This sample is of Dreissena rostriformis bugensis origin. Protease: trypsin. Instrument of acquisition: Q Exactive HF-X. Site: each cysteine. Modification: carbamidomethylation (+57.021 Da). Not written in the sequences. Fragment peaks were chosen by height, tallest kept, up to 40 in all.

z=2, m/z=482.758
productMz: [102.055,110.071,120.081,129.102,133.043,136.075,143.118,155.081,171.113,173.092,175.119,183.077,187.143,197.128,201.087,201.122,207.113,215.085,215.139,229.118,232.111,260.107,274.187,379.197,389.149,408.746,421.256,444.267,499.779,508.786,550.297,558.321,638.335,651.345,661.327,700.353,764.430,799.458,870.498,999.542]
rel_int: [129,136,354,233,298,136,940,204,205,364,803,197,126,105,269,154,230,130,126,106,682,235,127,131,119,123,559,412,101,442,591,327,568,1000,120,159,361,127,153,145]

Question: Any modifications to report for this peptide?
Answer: Nope.

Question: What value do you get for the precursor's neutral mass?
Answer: The value is 963.501 Da, the product of (m/z − 1.00728) and 2.

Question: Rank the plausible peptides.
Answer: EALTEFVR [99%]

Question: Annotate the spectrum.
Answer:
175.12  y1 +R
274.19  y2 +V
421.26  y3 +F
550.30  y4 +E
651.35  y5 +T
764.43  y6 +L
201.09  b2 +EA
183.08  b2-H2O
102.06  a1
173.09  a2
187.14  internal LT-CO
197.13  internal LT-H2O
215.14  internal LT
120.08  imm F

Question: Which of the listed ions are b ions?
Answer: b2.

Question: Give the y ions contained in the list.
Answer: y1, y2, y3, y4, y5 and y6.

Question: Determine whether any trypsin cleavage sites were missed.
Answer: Missed sites: 0.